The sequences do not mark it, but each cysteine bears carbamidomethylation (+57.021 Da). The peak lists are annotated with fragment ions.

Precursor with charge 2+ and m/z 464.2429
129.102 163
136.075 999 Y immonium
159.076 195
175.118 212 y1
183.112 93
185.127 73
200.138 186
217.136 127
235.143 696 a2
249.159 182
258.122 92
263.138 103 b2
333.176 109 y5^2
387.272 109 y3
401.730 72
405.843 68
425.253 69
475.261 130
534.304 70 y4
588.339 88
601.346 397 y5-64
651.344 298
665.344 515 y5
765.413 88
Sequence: YVMM(+15.99)VLR
Confidence in the match: 95%
PTMs: oxidation on M4
Theoretical neutral mass: 926.4718 Da
Precursor mass error: -0.6 ppm
Backbone bonds with an ion: 4 of 6
Protein match: Decaprenylphosphoryl-2-keto-beta-D-erythro-pentose reductase (dprE2, A0R610)
Measured neutral mass: 926.471 Da
Stretches of unproven order: Y1-V2, V5-L6

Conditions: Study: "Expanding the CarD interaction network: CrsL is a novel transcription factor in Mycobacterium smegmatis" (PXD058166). In terms of species, the sample is from Mycolicibacterium smegmatis. Sample details: material: cells; genotype: CarD-FLAG; treatment: anhydrotetracycline induction; dose: 1 ng/mL anhydrotetracycline; time: stationary phase (24 h); medium: Middlebrook 7H9 with 0.2% glycerol and 0.05% Tween 80; extract: anti-FLAG immunoprecipitation eluate. Peptides were produced with trypsin as the protease. Setup: Orbitrap Fusion Lumos, HCD.